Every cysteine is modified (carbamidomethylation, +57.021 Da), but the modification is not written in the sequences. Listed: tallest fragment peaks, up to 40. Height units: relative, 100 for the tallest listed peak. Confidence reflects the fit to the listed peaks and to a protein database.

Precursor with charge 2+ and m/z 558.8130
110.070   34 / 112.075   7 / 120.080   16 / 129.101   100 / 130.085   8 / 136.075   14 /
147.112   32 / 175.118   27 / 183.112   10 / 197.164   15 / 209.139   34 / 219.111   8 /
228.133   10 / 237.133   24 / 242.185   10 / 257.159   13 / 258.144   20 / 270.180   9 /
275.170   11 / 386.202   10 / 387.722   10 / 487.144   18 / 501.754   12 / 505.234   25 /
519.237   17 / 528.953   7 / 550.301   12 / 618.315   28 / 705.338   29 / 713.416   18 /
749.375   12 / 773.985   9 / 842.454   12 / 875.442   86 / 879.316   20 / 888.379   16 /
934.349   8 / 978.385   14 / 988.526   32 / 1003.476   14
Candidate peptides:
- KLGISVDEQK (confidence 99%)
Modifications: none; Precursor mass error: -6.4 ppm; Cleavages seen: 7 of 9; From protein: FeS assembly protein SufB (Fjoh_1184, A5FKQ8); Residues: 113-122; Protein's organism: Flavobacterium johnsoniae; Neutral mass: 1115.611 Da; Order not shown by the fragments: G3-I4, S5-V6
Labelled peaks:
m/z 129.101: y1-H2O
m/z 875.442: y8
m/z 147.112: y1
m/z 988.526: y9
m/z 705.338: y6
m/z 258.144: y2-NH3
m/z 713.416: b7
m/z 519.237: y4
m/z 257.159: y2-H2O
m/z 842.454: b8
m/z 550.301: prec-NH3(2+)
m/z 275.170: y2
m/z 242.185: b2
m/z 386.202: y3-H2O
m/z 130.085: y1-NH3

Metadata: Taxonomy: Flavobacterium johnsoniae UW101. Experimental condition: strain: UW101; material: soluble fraction; extract: SDS-PAGE gel bands, trypsin digest. Protease: trypsin. Mass spectrometer: Orbitrap Fusion Lumos.